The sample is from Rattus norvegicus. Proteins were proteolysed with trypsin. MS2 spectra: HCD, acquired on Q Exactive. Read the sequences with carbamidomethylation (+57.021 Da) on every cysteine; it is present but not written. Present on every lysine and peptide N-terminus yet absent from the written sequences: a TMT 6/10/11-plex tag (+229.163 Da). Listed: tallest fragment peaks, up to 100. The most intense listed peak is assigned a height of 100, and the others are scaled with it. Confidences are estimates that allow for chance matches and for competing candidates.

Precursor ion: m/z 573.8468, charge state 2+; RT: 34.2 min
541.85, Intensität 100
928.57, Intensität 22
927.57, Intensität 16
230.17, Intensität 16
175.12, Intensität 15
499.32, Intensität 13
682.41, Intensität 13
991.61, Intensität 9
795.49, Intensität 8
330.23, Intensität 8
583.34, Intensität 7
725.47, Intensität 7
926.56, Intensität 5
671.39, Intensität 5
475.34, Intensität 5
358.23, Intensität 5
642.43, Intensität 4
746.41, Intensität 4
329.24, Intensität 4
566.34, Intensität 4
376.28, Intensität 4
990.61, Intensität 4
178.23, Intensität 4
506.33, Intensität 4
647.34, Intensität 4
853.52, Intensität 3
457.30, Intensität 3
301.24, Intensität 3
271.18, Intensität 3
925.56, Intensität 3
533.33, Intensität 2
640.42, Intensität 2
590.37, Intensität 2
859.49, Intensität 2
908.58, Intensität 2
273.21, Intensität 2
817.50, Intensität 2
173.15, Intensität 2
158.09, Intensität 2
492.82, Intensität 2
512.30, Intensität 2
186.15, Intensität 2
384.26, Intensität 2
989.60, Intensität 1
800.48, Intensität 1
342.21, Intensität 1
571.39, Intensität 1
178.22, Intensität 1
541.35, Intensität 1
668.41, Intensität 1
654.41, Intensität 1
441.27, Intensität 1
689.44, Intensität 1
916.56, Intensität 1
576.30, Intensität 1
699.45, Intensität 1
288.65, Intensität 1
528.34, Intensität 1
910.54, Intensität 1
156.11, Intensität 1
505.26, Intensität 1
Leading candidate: QM[+15.9949]AAVLLR
Posterior probability: 90%
Mods: oxidation on M2
Calculated mass: 1145.6794 Da
Precursor error: -0.3 ppm
Bond coverage: 7 of 7
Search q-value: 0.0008
Taxon: Rattus norvegicus
Neutral mass: 1145.679 Da
Order taken from the database: none
Assignments: parent-CH4SO^2 at 541.85 | tag ion at 230.17 | y1 at 175.12 | b5-CH4SO at 682.41 | b6-CH4SO at 795.49 | a1 at 330.23 | b4-CH4SO at 583.34 | y7-CH4SO at 725.47 | b1 at 358.23 | y6 at 642.43 | b5 at 746.41 | b4 at 647.34 | y2-NH3 at 271.18 | b6 at 859.49 | b7-CH4SO at 908.58 | y1-NH3 at 158.09 | b3-CH4SO at 512.30 | y3-NH3 at 384.26 | y5 at 571.39 | b2-CH4SO at 441.27 | b3 at 576.30 | b2 at 505.26